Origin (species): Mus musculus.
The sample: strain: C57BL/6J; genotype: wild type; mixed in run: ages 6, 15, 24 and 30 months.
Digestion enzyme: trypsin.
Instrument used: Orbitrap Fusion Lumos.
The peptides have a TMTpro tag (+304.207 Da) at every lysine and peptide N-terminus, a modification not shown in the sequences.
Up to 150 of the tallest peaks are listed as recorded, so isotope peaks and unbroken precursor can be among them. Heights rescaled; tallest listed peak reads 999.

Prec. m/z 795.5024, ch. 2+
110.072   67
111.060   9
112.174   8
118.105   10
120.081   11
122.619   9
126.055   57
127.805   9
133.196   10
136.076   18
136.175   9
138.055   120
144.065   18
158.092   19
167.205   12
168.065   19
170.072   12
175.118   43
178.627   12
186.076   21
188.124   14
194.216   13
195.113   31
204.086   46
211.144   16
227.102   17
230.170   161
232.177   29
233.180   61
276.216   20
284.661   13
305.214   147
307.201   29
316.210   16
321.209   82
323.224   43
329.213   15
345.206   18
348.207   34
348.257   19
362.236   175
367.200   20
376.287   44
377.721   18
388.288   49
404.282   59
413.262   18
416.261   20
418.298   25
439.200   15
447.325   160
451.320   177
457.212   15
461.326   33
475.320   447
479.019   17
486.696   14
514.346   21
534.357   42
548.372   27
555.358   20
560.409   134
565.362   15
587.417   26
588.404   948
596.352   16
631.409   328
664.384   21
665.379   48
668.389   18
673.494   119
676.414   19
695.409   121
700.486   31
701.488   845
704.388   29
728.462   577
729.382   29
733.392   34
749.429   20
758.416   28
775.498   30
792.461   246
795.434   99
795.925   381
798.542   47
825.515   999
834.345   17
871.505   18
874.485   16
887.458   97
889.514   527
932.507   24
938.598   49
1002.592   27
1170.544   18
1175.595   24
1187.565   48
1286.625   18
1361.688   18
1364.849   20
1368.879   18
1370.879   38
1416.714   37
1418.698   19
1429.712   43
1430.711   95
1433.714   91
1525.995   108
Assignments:
y1	451.320
y3	695.409
y4	792.461
y5	889.514
y6	1002.592
b1	362.236
b2	475.320
b3	588.404
b4	701.488
b5	798.542
y2-CH4SO	534.357
y3-CH4SO	631.409
y4-CH4SO	728.462
y5-CH4SO	825.515
y6-CH4SO	938.598
a2	447.325
a3	560.409
a4	673.494
internal PP	195.113
internal LP	211.144
internal PPPM[+15.9949]	439.200
intact tag	305.214
First choice: GLLLPPPM[+15.9949]K [0.99]
Molecular formula: C62[13C]14H130N12[15N]4O17S | Calculated mass: 1588.9872 Da | Mass error: +1.9 ppm | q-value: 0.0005 | Protein: Eukaryotic translation initiation factor 5B (Eif5b, Q05D44) | Residues: 899-907 | Observed mass: 1588.990 Da